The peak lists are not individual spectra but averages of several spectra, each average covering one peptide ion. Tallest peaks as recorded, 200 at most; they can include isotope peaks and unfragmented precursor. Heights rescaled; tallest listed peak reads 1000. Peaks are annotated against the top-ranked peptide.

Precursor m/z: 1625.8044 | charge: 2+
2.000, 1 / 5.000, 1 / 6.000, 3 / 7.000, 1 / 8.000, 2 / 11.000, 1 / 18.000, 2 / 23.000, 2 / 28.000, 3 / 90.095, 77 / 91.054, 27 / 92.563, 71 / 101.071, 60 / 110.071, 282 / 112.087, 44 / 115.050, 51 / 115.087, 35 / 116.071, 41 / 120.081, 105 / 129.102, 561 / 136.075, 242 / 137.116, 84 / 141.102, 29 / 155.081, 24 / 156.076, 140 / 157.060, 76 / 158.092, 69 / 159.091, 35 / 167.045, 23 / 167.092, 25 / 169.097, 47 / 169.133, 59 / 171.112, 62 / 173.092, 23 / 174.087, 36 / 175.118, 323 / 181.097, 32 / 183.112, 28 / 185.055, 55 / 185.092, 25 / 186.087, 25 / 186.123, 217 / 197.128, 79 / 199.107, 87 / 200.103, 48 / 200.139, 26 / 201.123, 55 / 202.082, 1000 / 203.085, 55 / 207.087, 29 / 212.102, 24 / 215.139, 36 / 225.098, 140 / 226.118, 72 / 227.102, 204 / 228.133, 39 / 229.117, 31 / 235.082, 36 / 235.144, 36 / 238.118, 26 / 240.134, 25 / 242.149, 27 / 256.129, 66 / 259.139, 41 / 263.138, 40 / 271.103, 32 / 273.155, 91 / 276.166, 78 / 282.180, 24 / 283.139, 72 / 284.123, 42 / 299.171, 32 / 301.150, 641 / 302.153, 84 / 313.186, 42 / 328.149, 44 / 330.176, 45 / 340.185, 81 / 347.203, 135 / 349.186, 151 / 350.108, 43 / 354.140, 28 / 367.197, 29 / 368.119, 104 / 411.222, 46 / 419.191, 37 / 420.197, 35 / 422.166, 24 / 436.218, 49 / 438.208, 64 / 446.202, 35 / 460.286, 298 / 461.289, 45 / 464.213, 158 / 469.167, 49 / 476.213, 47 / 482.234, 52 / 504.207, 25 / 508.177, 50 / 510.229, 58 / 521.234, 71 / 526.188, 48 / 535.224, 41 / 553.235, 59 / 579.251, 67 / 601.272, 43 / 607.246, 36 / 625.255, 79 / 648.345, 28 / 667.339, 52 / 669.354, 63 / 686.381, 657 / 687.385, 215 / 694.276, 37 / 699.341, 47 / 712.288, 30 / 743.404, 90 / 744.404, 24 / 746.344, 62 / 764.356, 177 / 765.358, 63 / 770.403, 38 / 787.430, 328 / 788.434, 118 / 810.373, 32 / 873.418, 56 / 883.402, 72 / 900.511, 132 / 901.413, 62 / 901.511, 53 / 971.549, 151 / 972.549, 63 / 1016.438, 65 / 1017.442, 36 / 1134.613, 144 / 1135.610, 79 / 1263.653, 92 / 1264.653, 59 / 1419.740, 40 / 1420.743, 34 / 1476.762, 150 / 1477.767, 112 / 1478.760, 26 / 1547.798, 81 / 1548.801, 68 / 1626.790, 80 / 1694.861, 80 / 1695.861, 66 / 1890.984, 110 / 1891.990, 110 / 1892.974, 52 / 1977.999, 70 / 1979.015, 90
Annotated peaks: [(175.118, "y1 +R"), (276.166, "y2 +T"), (347.203, "y3 +A"), (460.286, "y4 +I"), (686.381, "y6 +PE"), (787.430, "y7 +T"), (900.511, "y8 +I"), (971.549, "y9 +A"), (1134.613, "y10 +Y"), (1263.653, "y11 +E"), (1419.740, "y13 +GV"), (1476.762, "y14 +G"), (1547.798, "y15 +A"), (1694.861, "y16 +F"), (1890.984, "y18 +PV"), (202.082, "b2 +SN"), (301.150, "b3 +V"), (464.213, "b4 +Y"), (521.234, "b5 +G"), (764.356, "b7 +KN(deam)"), (901.413, "b8 +H"), (1016.438, "b9 +D"), (158.092, "y1-NH3"), (259.139, "y2-NH3"), (330.176, "y3-NH3"), (669.354, "y6-NH3"), (770.403, "y7-NH3"), (185.055, "b2-NH3"), (283.139, "b3-H2O"), (284.123, "b3-NH3"), (446.202, "b4-H2O"), (504.207, "b5-NH3"), (746.344, "b7-H2O"), (883.402, "b8-H2O"), (174.087, "a2"), (273.155, "a3"), (436.218, "a4"), (873.418, "a8"), (115.050, "GG internal"), (155.081, "AT-H2O internal"), (169.133, "PV-CO internal"), (171.112, "TP-CO internal"), (173.092, "AT internal"), (181.097, "TP-H2O internal"), (185.092, "SP internal"), (186.087, "AGG internal"), (186.123, "GK internal"), (197.128, "PV internal"), (199.107, "TP internal"), (201.123, "VE-CO internal"), (215.139, "IT internal"), (227.102, "PE internal"), (229.117, "VE internal"), (235.144, "VY-CO internal"), (263.138, "VY internal"), (328.149, "TPE internal"), (340.185, "PEI internal"), (349.186, "YGK internal"), (354.140, "HDT internal"), (368.119, "N(deam)HD internal"), (411.222, "PEIA internal"), (438.208, "GKN(deam)H internal"), (469.167, "N(deam)HDT internal"), (110.071, "imm(H)"), (112.087, "imm(R-NH3)"), (120.081, "imm(F)"), (136.075, "imm(Y)"), (203.085, "b2 isotope"), (302.153, "b3 isotope"), (461.289, "y4 isotope"), (687.385, "y6 isotope"), (765.358, "b7 isotope"), (788.434, "y7 isotope"), (901.511, "y8 isotope"), (972.549, "y9 isotope"), (1017.442, "b9 isotope"), (1135.610, "y10 isotope"), (1264.653, "y11 isotope"), (1420.743, "y13 isotope"), (1477.767, "y14 isotope"), (1478.760, "y14 2nd isotope"), (1548.801, "y15 isotope"), (1695.861, "y16 isotope"), (1891.990, "y18 isotope"), (1892.974, "y18 2nd isotope")]
Putative IDs:
1. SNVYGKN(deam)HDTGVSPVFAGGVEYAITPEIATR - near certain
Modifications: deamidation on N7
Bond coverage: 22 of 30
Protein's organism: Escherichia coli

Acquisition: The sample was taken from Escherichia coli. Fragmentation was done with HCD.